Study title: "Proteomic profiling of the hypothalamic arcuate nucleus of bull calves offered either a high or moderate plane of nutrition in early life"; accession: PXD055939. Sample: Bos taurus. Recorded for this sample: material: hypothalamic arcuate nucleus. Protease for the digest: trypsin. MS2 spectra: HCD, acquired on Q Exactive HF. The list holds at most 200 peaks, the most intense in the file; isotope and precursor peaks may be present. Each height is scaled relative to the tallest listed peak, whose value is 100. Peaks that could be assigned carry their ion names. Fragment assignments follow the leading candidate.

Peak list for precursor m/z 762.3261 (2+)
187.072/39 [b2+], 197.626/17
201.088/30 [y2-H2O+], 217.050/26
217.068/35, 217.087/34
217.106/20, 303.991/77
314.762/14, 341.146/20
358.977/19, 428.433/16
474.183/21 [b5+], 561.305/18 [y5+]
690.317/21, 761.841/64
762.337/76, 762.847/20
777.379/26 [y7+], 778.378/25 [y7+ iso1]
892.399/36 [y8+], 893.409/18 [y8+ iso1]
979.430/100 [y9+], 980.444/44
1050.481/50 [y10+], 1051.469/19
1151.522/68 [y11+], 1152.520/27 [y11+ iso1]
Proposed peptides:
1) ADGETASDSESRVEA (prob. 99%)
Precursor mass error: -0.4 ppm
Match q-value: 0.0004
Source protein: Phosphatidate cytidylyltransferase 2 (CDS2, A0JNC1)
Taxon: Bos taurus
Precursor neutral mass: 1522.638 Da
Stretches of unproven order: A1-D2, G3-E4, S9-E10, S11-A15